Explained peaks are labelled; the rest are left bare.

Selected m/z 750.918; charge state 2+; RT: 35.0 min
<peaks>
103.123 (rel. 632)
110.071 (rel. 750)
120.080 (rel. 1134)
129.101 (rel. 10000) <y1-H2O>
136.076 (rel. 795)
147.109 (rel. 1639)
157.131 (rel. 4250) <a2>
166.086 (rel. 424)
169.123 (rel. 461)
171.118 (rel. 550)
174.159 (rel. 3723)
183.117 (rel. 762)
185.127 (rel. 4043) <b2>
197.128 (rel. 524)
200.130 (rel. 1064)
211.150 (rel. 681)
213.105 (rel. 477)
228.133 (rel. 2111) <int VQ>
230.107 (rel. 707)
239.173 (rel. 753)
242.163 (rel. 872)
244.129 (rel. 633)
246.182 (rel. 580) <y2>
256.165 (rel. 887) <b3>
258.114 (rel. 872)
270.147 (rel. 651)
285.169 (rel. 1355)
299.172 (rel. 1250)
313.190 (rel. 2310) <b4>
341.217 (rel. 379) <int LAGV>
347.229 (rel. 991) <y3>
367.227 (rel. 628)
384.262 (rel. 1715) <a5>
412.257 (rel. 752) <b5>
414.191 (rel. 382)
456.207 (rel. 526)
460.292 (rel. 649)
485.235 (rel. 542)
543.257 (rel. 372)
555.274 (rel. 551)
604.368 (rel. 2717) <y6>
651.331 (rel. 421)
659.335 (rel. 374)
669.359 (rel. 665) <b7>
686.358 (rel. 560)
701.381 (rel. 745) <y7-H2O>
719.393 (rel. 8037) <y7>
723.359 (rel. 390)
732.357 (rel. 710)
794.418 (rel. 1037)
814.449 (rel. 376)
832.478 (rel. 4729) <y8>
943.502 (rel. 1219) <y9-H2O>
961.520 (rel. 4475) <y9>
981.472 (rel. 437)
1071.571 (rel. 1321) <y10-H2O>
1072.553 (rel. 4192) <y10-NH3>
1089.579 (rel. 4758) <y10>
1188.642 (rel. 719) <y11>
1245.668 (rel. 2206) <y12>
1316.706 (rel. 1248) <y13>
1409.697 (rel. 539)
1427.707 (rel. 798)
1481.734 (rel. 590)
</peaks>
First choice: ALAGVQEIDGSLTVK, 0.99
Theoretical neutral mass: 1499.8195 Da; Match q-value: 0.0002; Measured neutral mass: 1499.821 Da; Stretches of unproven order: A1-L2, G10-L12, V14-K15

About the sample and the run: The peptides come from proteins digested with trypsin.